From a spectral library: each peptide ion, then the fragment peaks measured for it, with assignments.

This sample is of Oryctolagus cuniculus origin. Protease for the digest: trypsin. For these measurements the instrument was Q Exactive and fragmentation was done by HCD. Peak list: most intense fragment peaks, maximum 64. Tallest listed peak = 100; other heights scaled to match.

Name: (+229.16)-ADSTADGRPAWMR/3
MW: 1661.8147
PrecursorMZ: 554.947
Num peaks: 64
104.053 20 immonium M
105.589 7
112.087 19 immonium R-NH3
115.087 20
116.071 11
140.082 11
158.092 16 y(1)-NH3+
159.091 34 immonium W
172.108 10
174.070 8
175.119 89 y(1)+
187.071 8 int. AD
188.449 8
192.948 6
197.103 34
214.130 14 int. GR
230.170 59 whole tag
264.905 6
272.171 13
273.067 6
273.212 8 a(1)+
289.133 11 y(2)-NH3+
301.206 11 b(1)+
323.499 6
330.667 30 y(5)++
355.177 12 int. PAW
376.274 9
400.205 9 y(6)-NH3++
416.233 41 b(2)+
437.229 100 y(7)++
458.188 8
475.213 9 y(3)-NH3+
485.255 7 b(3)-H2O+
492.240 8 y(3)+
502.253 8 b(8)++
503.266 14 b(3)+
505.213 7
540.305 9
560.289 7
563.276 20 y(4)+
572.302 11
586.300 16 b(10)++
604.313 21 b(4)+
660.329 83 y(5)+
665.339 25
675.348 8 b(5)+
682.318 7
730.859 11
745.846 7
752.845 8
753.855 10
754.358 18
790.269 9
790.378 55 b(6)+
808.784 7
856.423 14 y(7)-NH3+
864.424 9
924.408 6
950.498 14
952.506 12
966.132 6
1042.719 7
1422.106 8
1546.354 10
ID confidence: confident

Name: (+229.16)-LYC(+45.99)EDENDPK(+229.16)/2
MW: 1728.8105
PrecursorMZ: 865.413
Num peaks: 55
100.097 1
100.103 1
122.990 1
136.075 1 immonium Y
139.721 1
143.049 1
155.125 1
158.129 1
159.951 1
173.149 1
175.156 4
184.490 1
186.153 2
188.159 4
228.255 1
229.166 2
230.170 63 whole tag
315.202 1
315.259 16 a(1)+
316.204 4
317.203 3
342.250 2
342.269 2
343.235 2
343.254 20 b(1)+
376.275 9 y(1)+
386.258 1
472.326 5
473.328 100 y(2)+
478.322 3 a(2)+
506.318 10 b(2)+
603.186 1
655.313 3 b(3)+
702.393 1 y(4)+
756.359 3 a(4)+
784.353 4 b(4)+
825.930 1
831.440 3 y(5)+
899.384 11 b(5)+
946.472 1 y(6)+
954.593 1
1000.436 2 a(6)+
1001.429 2
1028.423 2 b(6)+
1142.465 4 b(7)+
1224.505 2 y(8)+
1239.475 2 b(8)-H2O+
1240.470 2 b(8)-NH3+
1257.496 22 b(8)+
1387.565 2 y(9)+
1571.682 2
1572.687 3
1575.690 2
1740.291 1
1770.941 2
ID confidence: confident